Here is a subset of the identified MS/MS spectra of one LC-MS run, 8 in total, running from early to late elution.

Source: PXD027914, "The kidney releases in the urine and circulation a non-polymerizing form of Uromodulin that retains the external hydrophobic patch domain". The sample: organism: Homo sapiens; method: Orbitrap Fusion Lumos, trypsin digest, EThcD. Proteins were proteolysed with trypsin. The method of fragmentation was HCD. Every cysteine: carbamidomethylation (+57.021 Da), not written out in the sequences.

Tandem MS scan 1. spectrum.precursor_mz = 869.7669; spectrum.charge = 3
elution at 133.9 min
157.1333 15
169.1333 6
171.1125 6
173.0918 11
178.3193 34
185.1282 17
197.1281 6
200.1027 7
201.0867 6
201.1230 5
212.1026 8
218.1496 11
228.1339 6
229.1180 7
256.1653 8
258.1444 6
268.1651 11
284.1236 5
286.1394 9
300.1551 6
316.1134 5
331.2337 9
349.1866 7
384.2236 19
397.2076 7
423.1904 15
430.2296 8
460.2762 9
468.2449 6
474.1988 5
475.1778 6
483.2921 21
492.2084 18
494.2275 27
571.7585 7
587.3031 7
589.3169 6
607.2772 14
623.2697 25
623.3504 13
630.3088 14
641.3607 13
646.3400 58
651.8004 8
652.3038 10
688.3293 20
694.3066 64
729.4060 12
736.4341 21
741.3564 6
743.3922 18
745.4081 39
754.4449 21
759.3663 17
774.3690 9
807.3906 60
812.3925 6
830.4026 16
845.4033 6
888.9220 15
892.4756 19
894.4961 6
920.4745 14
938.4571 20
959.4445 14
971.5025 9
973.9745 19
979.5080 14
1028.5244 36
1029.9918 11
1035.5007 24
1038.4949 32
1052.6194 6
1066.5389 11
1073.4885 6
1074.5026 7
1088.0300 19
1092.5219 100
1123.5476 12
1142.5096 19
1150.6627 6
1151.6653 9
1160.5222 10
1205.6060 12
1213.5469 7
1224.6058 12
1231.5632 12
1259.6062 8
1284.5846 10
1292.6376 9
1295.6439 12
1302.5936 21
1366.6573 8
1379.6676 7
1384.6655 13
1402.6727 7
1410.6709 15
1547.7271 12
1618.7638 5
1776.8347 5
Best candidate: AIAQVGTISANSDSSIGDIIAEAM[Oxidation]EK 99%
Mods: oxidation on M24 | Theoretical neutral mass: 2606.2745 Da | Bond coverage: 17 of 25 | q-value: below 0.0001
Peak labels: 1092.5219 -> y10 | 694.3066 -> y6 | 807.3906 -> y7 | 1028.5244 -> y10-CH4SO | 494.2275 -> y4 | 623.2697 -> y5 | 1035.5007 -> y9 | 483.2921 -> b5 | 736.4341 -> b8-H2O | 754.4449 -> b8 | 384.2236 -> b4 | 743.3922 -> y7-CH4SO | 185.1282 -> b2 | 423.1904 -> y3 | 157.1333 -> a2 | 630.3088 -> y6-CH4SO | 920.4745 -> y8 | 1384.6655 -> b15-H2O | 641.3607 -> b7 | 623.3504 -> b7-H2O | 1205.6060 -> y11 | 1292.6376 -> y12 | 286.1394 -> internal IGD | 971.5025 -> y9-CH4SO | 430.2296 -> y4-CH4SO | 256.1653 -> b3 | 1379.6676 -> y13 | 1402.6727 -> b15 | 1074.5026 -> y10-H2O | 258.1444 -> y2-H2O | 894.4961 -> b10-H2O

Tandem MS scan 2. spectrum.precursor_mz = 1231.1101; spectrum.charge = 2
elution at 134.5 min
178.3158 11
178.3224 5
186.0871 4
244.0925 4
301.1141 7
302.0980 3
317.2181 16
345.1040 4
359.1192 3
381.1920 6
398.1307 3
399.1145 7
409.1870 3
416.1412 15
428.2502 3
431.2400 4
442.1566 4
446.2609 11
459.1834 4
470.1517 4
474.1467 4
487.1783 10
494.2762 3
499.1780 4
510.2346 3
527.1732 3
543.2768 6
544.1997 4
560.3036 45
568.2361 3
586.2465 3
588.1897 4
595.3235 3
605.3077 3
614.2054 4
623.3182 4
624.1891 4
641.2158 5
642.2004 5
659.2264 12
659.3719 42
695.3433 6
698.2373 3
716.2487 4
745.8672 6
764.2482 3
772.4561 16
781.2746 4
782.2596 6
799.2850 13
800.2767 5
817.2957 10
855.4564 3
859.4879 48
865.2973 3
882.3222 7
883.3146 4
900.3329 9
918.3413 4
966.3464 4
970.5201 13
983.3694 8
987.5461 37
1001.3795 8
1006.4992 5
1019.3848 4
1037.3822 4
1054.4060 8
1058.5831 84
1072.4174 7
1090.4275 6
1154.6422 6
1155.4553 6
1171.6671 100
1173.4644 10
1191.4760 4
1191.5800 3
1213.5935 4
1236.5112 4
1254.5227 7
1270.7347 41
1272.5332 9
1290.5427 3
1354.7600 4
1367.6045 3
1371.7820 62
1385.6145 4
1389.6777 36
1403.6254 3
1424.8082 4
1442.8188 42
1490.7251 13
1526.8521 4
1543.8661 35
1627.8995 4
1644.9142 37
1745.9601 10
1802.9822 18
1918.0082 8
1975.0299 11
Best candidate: ANDDAGDGTTTATVLAQSIVNEGLK 99%
Mods: none | Theoretical neutral mass: 2460.1980 Da | Bond coverage: 21 of 24 | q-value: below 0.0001
Peak labels: 1171.6671 -> y11 | 1058.5831 -> y10 | 1371.7820 -> y13 | 859.4879 -> y8 | 560.3036 -> y5 | 1442.8188 -> y14 | 659.3719 -> y6 | 1270.7347 -> y12 | 987.5461 -> y9 | 1644.9142 -> y16 | 1543.8661 -> y15 | 1802.9822 -> y18 | 772.4561 -> y7 | 317.2181 -> y3 | 416.1412 -> b4 | 799.2850 -> b9-H2O | 970.5201 -> y9-NH3 | 659.2264 -> b7 | 446.2609 -> y4 | 1975.0299 -> y20 | 817.2957 -> b9 | 1745.9601 -> y17 | 487.1783 -> b5 | 1173.4644 -> b13-H2O | 900.3329 -> b10-H2O | 1272.5332 -> b14-H2O | 1001.3795 -> b11-H2O | 1918.0082 -> y19 | 301.1141 -> b3 | 1072.4174 -> b12-H2O | 399.1145 -> b4-NH3 | 543.2768 -> y5-NH3 | 1154.6422 -> y11-NH3 | 1090.4275 -> b12 | 641.2158 -> b7-H2O | 642.2004 -> b7-NH3 | 345.1040 -> internal NDD | 716.2487 -> b8 | 1191.4760 -> b13 | 186.0871 -> b2 | 1354.7600 -> y13-NH3 | 459.1834 -> a5 | 1019.3848 -> b11 | 1385.6145 -> b15-H2O | 244.0925 -> internal NE | 544.1997 -> b6 | 470.1517 -> b5-NH3 | 1526.8521 -> y15-NH3 | 1424.8082 -> y14-H2O | 918.3413 -> b10 | 1627.8995 -> y16-NH3 | 1403.6254 -> b15 | 1290.5427 -> b14 | 398.1307 -> b4-H2O | 698.2373 -> b8-H2O | 302.0980 -> internal DDA | 527.1732 -> b6-NH3 | 428.2502 -> y4-H2O | 359.1192 -> internal DDAG

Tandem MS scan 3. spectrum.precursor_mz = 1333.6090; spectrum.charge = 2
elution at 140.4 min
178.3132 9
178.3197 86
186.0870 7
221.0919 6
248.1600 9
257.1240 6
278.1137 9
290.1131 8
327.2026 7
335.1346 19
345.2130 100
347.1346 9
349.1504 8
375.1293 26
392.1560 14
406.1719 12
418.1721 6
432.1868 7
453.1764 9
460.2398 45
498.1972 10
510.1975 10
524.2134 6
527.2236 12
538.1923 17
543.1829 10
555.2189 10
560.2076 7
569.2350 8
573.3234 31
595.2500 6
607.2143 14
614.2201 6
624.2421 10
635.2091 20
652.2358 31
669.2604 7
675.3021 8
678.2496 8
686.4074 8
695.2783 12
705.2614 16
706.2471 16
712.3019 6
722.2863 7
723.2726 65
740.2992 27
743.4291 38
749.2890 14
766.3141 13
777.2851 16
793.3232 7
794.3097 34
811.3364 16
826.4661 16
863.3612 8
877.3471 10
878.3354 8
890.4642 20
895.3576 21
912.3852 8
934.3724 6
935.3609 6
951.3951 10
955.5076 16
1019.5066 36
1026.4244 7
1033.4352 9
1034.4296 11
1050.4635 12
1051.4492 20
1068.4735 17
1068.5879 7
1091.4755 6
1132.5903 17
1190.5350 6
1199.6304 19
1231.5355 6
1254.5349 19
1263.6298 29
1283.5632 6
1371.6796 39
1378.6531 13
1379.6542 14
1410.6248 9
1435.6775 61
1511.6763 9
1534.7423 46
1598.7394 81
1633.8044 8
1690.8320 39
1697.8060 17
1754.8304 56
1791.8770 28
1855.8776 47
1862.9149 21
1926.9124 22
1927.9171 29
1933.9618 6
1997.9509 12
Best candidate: GNYGYNAATGVYGDMIEM[Oxidation]GILDPTK 98%
Mods: oxidation on M18 | Theoretical neutral mass: 2665.2040 Da | Bond coverage: 21 of 24 | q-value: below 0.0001
Peak labels: 345.2130 -> y3 | 1598.7394 -> y14 | 723.2726 -> b7-NH3 | 1435.6775 -> y13 | 1754.8304 -> y16 | 1855.8776 -> y17 | 1534.7423 -> y14-CH4SO | 460.2398 -> y4 | 1690.8320 -> y16-CH4SO | 1371.6796 -> y13-CH4SO | 743.4291 -> y7 | 1019.5066 -> y9 | 794.3097 -> b8-NH3 | 652.2358 -> b6-NH3 | 573.3234 -> y5 | 1927.9171 -> y18 13C | 1263.6298 -> y11 | 1791.8770 -> y17-CH4SO | 740.2992 -> b7 | 375.1293 -> b4-NH3 | 1926.9124 -> y18 | 1862.9149 -> y18-CH4SO | 895.3576 -> b9-NH3 | 1051.4492 -> b11-NH3 | 890.4642 -> y8 | 335.1346 -> b3 | 1199.6304 -> y11-CH4SO | 1132.5903 -> y10 | 1697.8060 -> y15 | 1068.4735 -> b11 | 538.1923 -> b5-NH3 | 811.3364 -> b8 | 826.4661 -> y8-CH4SO | 955.5076 -> y9-CH4SO | 1379.6542 -> y12 13C | 392.1560 -> b4 | 1378.6531 -> y12 | 527.2236 -> a5 | 1050.4635 -> b11-H2O | 1997.9509 -> y19 | 406.1719 -> internal GYNA | 498.1972 -> internal NYGY | 951.3951 -> b10-H2O | 555.2189 -> b5 | 248.1600 -> y2 | 278.1137 -> internal NY | 912.3852 -> b9 | 349.1504 -> internal YNA | 1633.8044 -> y15-CH4SO | 686.4074 -> y6 | 722.2863 -> b7-H2O | 669.2604 -> b6 | 793.3232 -> b8-H2O | 327.2026 -> y3-H2O | 186.0870 -> internal NA | 1068.5879 -> y10-CH4SO | 712.3019 -> a7 | 1933.9618 -> y19-CH4SO | 1231.5355 -> b12 | 221.0919 -> internal YG | 257.1240 -> internal NAA

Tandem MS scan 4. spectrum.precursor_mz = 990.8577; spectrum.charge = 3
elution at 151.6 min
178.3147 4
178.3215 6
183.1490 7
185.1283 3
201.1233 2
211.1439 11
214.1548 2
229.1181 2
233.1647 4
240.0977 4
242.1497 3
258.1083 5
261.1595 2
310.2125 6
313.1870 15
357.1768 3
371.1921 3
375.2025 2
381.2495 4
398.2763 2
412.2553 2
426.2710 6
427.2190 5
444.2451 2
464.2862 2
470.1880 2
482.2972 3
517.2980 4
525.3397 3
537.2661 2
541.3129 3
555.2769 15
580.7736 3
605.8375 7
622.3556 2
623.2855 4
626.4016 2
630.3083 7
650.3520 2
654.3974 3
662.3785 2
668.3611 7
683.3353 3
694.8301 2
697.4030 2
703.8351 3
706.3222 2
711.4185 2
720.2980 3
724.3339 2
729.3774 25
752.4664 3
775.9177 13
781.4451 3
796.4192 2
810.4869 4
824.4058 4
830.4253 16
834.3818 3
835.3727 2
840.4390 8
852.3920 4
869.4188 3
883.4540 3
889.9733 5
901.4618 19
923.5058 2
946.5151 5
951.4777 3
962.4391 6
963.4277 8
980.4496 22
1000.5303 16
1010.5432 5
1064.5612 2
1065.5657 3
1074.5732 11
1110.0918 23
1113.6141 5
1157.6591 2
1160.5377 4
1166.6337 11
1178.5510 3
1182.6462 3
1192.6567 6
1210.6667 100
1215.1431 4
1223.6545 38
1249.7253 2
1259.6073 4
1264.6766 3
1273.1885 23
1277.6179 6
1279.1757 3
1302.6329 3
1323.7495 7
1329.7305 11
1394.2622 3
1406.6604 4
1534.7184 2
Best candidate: FINTM[Oxidation]TQQPTVEQLIPLVATPDQELK 99%
Mods: oxidation on M5 | Theoretical neutral mass: 2969.5420 Da | Bond coverage: 18 of 25 | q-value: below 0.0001
Peak labels: 1210.6667 -> y11 | 729.3774 -> y6 | 980.4496 -> b8 | 901.4618 -> y8 | 830.4253 -> y7 | 1000.5303 -> y9 | 555.2769 -> internal PTVEQ | 211.1439 -> internal IP | 963.4277 -> b8-NH3 | 605.8375 -> y11 2+ | 183.1490 -> internal IP-CO | 668.3611 -> internal PTVEQL | 1323.7495 -> y12 | 962.4391 -> b8-H2O | 310.2125 -> internal PLV | 1192.6567 -> y11-H2O | 1277.6179 -> b11 | 258.1083 -> internal EQ | 427.2190 -> internal PTVE | 1113.6141 -> y10 | 240.0977 -> internal EQ-H2O | 517.2980 -> y4 | 852.3920 -> b7 | 623.2855 -> b5 | 1259.6073 -> b11-H2O | 1160.5377 -> b10-H2O | 1406.6604 -> b12 | 381.2495 -> internal PLVA | 233.1647 -> a2 | 834.3818 -> b7-H2O | 1178.5510 -> b10 | 371.1921 -> internal EQL | 242.1497 -> internal QL | 357.1768 -> internal VEQ | 482.2972 -> internal PLVAT | 883.4540 -> y8-H2O | 470.1880 -> internal PDQE | 214.1548 -> internal QL-CO | 724.3339 -> b6 | 375.2025 -> b3 | 835.3727 -> b7-NH3 | 706.3222 -> b6-H2O | 261.1595 -> b2 | 1534.7184 -> b13 | 229.1181 -> internal VE | 201.1233 -> internal TV | 662.3785 -> y12 2+
Probable second peptide in the scan: LAQLVNLAQQLVEPERGNEQLELIPR/3 at m/z 990.89, with 185.1283 -> b2 | 313.1870 -> b3 | 426.2710 -> b4 | 525.3397 -> b5 | 752.4664 -> b7

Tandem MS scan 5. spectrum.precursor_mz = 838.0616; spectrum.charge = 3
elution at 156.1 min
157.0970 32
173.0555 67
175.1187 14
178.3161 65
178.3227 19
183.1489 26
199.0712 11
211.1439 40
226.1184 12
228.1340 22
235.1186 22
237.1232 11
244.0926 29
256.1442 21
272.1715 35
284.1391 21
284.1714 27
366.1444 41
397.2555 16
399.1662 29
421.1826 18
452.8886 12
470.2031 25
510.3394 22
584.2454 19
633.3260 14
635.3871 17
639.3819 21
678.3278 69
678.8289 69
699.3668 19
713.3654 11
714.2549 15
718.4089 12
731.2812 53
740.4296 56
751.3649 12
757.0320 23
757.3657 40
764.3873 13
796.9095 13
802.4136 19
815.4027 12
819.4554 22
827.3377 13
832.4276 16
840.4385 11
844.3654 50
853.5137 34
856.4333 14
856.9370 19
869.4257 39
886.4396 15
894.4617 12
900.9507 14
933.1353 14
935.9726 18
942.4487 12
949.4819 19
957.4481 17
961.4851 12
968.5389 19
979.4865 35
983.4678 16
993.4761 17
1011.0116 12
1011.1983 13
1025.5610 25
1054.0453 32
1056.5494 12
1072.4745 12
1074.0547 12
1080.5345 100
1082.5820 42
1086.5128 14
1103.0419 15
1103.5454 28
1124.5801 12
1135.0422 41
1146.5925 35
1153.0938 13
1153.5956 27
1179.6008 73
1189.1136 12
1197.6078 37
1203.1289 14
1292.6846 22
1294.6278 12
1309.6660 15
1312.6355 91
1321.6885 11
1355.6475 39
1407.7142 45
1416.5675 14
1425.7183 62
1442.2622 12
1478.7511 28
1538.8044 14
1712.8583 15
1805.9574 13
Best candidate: DGAPWDANM[Oxidation]ILDDGGDLTELLHK 99%
Mods: oxidation on M9 | Theoretical neutral mass: 2511.1588 Da | Bond coverage: 18 of 22 | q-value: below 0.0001
Peak labels: 1312.6355 -> y12 | 1179.6008 -> y11-H2O | 173.0555 -> b2 | 1425.7183 -> y13 | 740.4296 -> y6 | 731.2812 -> internal PWDANM[Oxidation] | 1407.7142 -> y13-H2O | 1082.5820 -> y10 | 1135.0422 -> y20 2+ | 757.3657 -> y20 3+ 13C | 1197.6078 -> y11 | 853.5137 -> y7 | 399.1662 -> internal PWD | 244.0926 -> b3 | 1103.5454 -> y20-CH4SO 2+ 13C | 284.1714 -> y2 | 470.2031 -> internal APWD | 1025.5610 -> y9 | 757.0320 -> y20 3+ | 510.3394 -> y4 | 639.3819 -> y5 | 584.2454 -> internal PWDAN | 968.5389 -> y8 | 993.4761 -> y18 2+ | 397.2555 -> y3 | 1103.0419 -> y20-CH4SO 2+ | 1538.8044 -> y14 | 1086.5128 -> y19 2+ | 827.3377 -> b8 | 226.1184 -> internal GAP | 1294.6278 -> y12-H2O | 713.3654 -> y13 2+
Probable second peptide in the scan: IGITLHPYYSYVANIVGDKAEVVPLIPAGFNPHAYEPR/5 at m/z 837.05, with 175.1187 -> y1 | 272.1715 -> y2 | 635.3871 -> b6 | 869.4257 -> y7 | 983.4678 -> y8 | 1355.6475 -> y12

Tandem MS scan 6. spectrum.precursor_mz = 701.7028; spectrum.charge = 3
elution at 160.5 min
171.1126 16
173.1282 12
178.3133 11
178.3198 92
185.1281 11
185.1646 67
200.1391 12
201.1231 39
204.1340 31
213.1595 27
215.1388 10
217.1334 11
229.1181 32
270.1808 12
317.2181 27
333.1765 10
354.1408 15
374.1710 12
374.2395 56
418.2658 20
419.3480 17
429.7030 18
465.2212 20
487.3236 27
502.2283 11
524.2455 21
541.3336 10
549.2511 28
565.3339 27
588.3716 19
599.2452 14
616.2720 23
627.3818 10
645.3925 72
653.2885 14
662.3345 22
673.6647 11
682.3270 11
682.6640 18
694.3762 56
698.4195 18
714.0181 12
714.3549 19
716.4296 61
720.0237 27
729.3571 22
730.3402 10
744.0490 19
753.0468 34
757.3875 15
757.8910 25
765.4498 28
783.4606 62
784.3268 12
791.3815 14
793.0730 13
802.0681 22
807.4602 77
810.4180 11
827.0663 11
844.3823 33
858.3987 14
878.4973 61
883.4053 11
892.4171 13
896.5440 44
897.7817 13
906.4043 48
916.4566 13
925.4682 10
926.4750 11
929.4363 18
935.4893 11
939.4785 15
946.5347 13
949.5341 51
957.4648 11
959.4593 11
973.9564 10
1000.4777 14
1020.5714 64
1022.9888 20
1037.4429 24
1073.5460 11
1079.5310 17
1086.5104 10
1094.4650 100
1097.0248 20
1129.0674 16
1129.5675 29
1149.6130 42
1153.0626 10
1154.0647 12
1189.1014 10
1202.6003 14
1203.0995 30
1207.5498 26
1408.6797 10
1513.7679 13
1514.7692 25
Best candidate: ELKDIIAILGMDELSEADK 99%
Mods: none | Theoretical neutral mass: 2102.0817 Da | Bond coverage: 9 of 18 | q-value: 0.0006
Peak labels: 1094.4650 -> y10 | 783.4606 -> b7 | 906.4043 -> y8 | 896.5440 -> b8 | 549.2511 -> y5 | 765.4498 -> b7-H2O | 1207.5498 -> y11 | 1037.4429 -> y9 | 662.3345 -> y6 | 791.3815 -> y7 | 215.1388 -> a2 | 333.1765 -> y3
Probable second peptide in the scan: VEPFEGANIEAAALEFTGIK/3 at m/z 702.70, with 229.1181 -> b2 | 317.2181 -> y3 | 418.2658 -> y4 | 565.3339 -> y5 | 694.3762 -> y6 | 730.3402 -> b7 | 807.4602 -> y7 | 844.3823 -> b8 | 878.4973 -> y8 | 949.5341 -> y9 | 957.4648 -> b9 | 1020.5714 -> y10 | 1086.5104 -> b10 | 1149.6130 -> y11

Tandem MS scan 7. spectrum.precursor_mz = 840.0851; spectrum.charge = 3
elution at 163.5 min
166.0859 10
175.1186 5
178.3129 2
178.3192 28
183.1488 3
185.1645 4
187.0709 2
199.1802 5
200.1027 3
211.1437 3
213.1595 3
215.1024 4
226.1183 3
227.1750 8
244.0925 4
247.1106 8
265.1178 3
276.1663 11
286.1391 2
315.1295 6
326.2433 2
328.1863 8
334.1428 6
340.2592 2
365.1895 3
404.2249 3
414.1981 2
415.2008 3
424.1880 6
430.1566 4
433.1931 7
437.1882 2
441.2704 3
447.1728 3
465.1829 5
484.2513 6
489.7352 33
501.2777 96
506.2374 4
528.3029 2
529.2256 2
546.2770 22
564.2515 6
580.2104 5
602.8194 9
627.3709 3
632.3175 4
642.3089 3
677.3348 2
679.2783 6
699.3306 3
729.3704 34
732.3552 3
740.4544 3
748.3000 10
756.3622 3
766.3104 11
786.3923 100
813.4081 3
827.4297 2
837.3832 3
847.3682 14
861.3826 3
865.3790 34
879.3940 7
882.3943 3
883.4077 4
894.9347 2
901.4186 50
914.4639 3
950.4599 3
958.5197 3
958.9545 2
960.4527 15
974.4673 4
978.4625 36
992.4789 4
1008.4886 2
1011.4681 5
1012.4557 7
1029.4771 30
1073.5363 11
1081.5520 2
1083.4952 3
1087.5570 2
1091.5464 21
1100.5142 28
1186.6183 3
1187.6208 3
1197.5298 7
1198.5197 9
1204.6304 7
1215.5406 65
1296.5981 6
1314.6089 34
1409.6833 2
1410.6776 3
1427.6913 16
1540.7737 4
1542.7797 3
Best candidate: VM[Oxidation]SMVDSVLLLVDAQDGPMPQTR 99%
Mods: oxidation on M2 | Theoretical neutral mass: 2517.2277 Da | Bond coverage: 21 of 22 | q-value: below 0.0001
Peak labels: 786.3923 -> y7 | 501.2777 -> y4 | 1215.5406 -> y11 | 901.4186 -> y8 | 978.4625 -> b9 | 729.3704 -> y6 | 865.3790 -> b8 | 1314.6089 -> y12 | 1029.4771 -> y9 | 1100.5142 -> y10 | 1091.5464 -> b10 | 1427.6913 -> y13 | 960.4527 -> b9-H2O | 847.3682 -> b8-H2O | 276.1663 -> y2 | 766.3104 -> b7 | 1073.5363 -> b10-H2O | 748.3000 -> b7-H2O | 1198.5197 -> y11-NH3 | 247.1106 -> b2 | 328.1863 -> internal LVD | 227.1750 -> internal LL | 1012.4557 -> y9-NH3 | 1204.6304 -> b11 | 1197.5298 -> y11-H2O | 564.2515 -> b5 | 484.2513 -> y4-NH3 | 334.1428 -> b3 | 679.2783 -> b6 | 1296.5981 -> y12-H2O | 315.1295 -> internal DAQ | 465.1829 -> b4 | 175.1186 -> y1 | 1011.4681 -> y9-H2O | 199.1802 -> internal LL-CO | 430.1566 -> internal DAQD | 1540.7737 -> y14 | 244.0925 -> internal QD | 632.3175 -> y5 | 185.1645 -> internal VL-CO | 215.1024 -> internal VD | 506.2374 -> y9-H2O 2+ | 883.4077 -> y8-H2O | 200.1027 -> internal AQ | 1410.6776 -> y13-NH3 | 441.2704 -> internal LLVD | 365.1895 -> y6 2+ | 213.1595 -> internal VL | 1187.6208 -> b11-H2O 13C | 1083.4952 -> y10-NH3 | 914.4639 -> b9-CH4SO | 1186.6183 -> b11-H2O | 837.3832 -> a8 | 226.1183 -> internal PQ | 404.2249 -> y3 | 447.1728 -> b4-H2O | 326.2433 -> internal VLL | 286.1391 -> internal VDA | 187.0709 -> internal DA | 437.1882 -> a4 | 340.2592 -> internal LLL | 827.4297 -> y15 2+ | 414.1981 -> internal VDAQ | 1409.6833 -> y13-H2O

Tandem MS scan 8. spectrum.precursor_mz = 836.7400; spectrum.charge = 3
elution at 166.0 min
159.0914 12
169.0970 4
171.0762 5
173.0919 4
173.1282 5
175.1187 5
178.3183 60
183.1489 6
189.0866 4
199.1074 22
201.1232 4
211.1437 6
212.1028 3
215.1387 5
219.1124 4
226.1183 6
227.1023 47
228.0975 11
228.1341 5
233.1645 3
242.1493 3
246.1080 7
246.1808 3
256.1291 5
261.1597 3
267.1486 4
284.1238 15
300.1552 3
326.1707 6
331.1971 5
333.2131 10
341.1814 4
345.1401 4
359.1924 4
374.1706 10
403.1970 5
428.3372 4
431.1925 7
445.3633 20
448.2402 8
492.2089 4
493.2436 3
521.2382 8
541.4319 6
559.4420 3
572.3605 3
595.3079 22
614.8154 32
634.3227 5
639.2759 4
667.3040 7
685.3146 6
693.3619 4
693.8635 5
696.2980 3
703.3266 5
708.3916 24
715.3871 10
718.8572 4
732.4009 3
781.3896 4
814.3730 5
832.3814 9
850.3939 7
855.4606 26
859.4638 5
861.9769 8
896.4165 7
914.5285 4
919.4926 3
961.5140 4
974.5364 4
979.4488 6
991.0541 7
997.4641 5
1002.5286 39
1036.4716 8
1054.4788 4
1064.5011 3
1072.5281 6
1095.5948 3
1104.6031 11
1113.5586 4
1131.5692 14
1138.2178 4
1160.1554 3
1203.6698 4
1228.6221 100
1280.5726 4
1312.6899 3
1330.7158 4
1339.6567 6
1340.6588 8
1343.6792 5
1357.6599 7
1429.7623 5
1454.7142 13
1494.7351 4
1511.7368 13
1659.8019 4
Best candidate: STGIGDTAFFGPEPEFFIFDSVK 99%
Mods: none | Theoretical neutral mass: 2507.1897 Da | Bond coverage: 17 of 22 | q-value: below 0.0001
Peak labels: 1228.6221 -> y10 | 227.1023 -> internal PE | 1002.5286 -> y8 | 614.8154 -> y10 2+ | 855.4606 -> y7 | 708.3916 -> y6 | 199.1074 -> internal PE-CO | 595.3079 -> y5 | 284.1238 -> internal GPE | 1131.5692 -> y9 | 1511.7368 -> y13 | 1454.7142 -> y12 | 228.0975 -> b3-H2O | 374.1706 -> internal PEF | 333.2131 -> y3 | 832.3814 -> b9-H2O | 448.2402 -> y4 | 521.2382 -> internal PEFF | 1036.4716 -> b11-H2O | 1340.6588 -> y11-H2O 13C | 850.3939 -> b9 | 1357.6599 -> y11 | 246.1080 -> b3 | 431.1925 -> internal FGPE | 1339.6567 -> y11-H2O | 979.4488 -> b10-H2O | 685.3146 -> b8-H2O | 703.3266 -> b8 | 228.1341 -> internal GIG | 171.0762 -> b2-H2O | 997.4641 -> b10 | 634.3227 -> internal PEFFI | 331.1971 -> a4 | 718.8572 -> y12-H2O 2+ | 1054.4788 -> b11 | 1280.5726 -> b13 | 781.3896 -> internal PEFFIF | 173.0919 -> internal TA | 1113.5586 -> y9-H2O | 359.1924 -> b4 | 341.1814 -> b4-H2O | 189.0866 -> b2 | 219.1124 -> internal AF | 345.1401 -> internal GDTA | 246.1808 -> y2 | 261.1597 -> internal FI | 233.1645 -> internal FI-CO